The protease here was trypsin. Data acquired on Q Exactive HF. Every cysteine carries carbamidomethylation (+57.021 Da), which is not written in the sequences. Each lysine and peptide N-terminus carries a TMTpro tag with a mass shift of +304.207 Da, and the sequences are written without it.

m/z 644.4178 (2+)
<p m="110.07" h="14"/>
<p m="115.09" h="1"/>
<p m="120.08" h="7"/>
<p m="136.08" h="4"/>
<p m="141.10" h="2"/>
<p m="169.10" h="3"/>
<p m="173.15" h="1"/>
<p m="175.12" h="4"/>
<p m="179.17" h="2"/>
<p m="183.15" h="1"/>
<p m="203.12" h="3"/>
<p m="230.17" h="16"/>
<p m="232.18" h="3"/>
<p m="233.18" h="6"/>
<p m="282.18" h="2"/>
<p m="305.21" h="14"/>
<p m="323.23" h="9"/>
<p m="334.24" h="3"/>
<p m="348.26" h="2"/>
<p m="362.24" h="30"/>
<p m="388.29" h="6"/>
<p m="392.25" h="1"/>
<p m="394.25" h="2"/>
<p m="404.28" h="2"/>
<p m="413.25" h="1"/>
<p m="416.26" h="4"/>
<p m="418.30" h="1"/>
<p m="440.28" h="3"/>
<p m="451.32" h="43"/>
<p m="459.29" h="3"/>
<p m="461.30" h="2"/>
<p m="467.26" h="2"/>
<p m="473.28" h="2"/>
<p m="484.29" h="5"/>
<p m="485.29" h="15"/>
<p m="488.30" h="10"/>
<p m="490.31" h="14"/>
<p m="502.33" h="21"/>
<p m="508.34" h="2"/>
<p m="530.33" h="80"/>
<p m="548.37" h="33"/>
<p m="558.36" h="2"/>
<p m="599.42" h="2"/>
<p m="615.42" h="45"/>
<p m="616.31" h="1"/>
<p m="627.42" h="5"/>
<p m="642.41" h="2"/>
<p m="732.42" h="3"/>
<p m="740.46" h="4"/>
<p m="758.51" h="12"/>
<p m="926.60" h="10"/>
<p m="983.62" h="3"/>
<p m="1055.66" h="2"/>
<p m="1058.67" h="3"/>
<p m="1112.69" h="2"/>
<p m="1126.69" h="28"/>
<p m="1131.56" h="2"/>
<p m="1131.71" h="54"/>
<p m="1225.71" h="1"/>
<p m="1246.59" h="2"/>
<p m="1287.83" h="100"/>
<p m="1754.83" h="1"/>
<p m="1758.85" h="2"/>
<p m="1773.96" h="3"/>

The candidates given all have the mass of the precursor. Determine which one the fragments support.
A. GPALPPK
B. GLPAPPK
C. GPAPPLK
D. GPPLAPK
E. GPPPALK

A = GPALPPK.

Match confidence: 95%
Annotation: 282.18 int(PAL), 305.21 intact tag, 334.24 a1, 362.24 b1, 451.32 y1, 459.29 b2, 502.33 a3, 530.33 b3, 548.37 y2, 627.42 y3-H2O, 740.46 b5, 758.51 y4, 926.60 y6, 1287.83 p